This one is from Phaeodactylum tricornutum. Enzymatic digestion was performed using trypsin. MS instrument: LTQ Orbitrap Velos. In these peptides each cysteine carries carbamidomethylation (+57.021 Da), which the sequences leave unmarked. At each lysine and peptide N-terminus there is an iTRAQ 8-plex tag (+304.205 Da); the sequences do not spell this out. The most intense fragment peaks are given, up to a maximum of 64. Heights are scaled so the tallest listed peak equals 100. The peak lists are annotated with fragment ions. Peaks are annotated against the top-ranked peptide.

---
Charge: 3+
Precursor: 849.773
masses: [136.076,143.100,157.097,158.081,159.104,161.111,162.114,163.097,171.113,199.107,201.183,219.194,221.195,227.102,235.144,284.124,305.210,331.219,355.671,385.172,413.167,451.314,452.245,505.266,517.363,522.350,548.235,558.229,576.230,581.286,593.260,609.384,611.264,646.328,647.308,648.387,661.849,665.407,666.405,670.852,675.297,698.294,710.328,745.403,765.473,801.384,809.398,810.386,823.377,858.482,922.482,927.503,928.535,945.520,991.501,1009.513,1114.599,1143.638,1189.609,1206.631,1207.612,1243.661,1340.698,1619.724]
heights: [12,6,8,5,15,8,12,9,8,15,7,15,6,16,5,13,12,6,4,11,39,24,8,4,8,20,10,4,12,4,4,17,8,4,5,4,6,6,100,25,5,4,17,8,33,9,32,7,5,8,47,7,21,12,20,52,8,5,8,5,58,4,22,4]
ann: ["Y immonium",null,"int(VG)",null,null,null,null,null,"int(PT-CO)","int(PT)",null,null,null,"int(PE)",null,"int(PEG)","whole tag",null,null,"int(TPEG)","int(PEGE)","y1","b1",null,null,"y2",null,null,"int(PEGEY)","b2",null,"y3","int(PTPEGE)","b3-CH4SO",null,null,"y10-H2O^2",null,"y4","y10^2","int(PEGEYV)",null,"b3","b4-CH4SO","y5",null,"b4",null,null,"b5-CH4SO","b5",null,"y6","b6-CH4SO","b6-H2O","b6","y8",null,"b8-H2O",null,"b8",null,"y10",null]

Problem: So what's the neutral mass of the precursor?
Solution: Applying (m/z − 1.00728) × 3 yields 2546.297 Da.

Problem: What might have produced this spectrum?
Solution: M(ox)Q(deam)EVLSPTPEGEYVGSAK
How sure: 0.99

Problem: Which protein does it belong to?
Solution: Translation initiation factor IF-2, chloroplastic (PTTT1_LOCUS47509, A0A8J9XBY4), residues 423 to 440.

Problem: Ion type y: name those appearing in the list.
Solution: y1, y2, y3, y4, y5, y6, y8 and y10.